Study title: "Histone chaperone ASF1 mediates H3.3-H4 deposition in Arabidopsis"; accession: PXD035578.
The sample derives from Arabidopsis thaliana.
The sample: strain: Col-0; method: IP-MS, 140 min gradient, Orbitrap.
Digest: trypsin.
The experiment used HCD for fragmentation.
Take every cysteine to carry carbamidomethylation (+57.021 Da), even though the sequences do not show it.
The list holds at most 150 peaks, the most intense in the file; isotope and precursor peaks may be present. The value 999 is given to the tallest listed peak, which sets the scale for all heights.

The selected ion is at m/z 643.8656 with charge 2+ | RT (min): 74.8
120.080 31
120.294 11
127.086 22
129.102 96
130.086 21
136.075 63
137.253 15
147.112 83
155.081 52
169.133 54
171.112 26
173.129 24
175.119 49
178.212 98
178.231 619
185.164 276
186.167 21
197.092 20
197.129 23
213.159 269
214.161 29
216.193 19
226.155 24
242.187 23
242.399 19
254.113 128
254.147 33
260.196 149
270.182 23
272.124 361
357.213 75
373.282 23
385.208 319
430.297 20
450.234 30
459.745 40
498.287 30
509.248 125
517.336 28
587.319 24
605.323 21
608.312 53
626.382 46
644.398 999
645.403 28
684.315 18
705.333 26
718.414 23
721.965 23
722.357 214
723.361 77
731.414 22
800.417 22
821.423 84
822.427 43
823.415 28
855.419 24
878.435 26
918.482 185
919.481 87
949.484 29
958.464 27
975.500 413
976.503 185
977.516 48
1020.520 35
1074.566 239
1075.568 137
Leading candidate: VLVGPVNVGNYR
Conf.: firm, 99%
Molecular formula: C58H95N17O16
Monoisotopic mass: 1285.7143 Da
Precursor error: +1.8 ppm
Cleavages seen: 8 of 11
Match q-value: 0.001
Observed mass: 1285.717 Da
Annotation: 975.500 (y9), 185.164 (a2), 213.159 (b2), 1074.566 (y10), 722.357 (y6), 976.503 (y9 iso1), 918.482 (y8), 1075.568 (y10 iso1), 509.248 (y4), 919.481 (y8 iso1), 821.423 (y7), 723.361 (y6 iso1), 136.075 (imm(Y)), 169.133 (internal PV-CO), 608.312 (y5), 155.081 (internal GP), 175.119 (y1), 822.427 (y7 iso1), 459.745 (y8++), 214.161 (b2 iso1), 958.464 (y9-NH3), 705.333 (y6-NH3), 270.182 (internal LVG), 197.129 (internal PV), 127.086 (internal GP-CO), 186.167 (a2 iso1)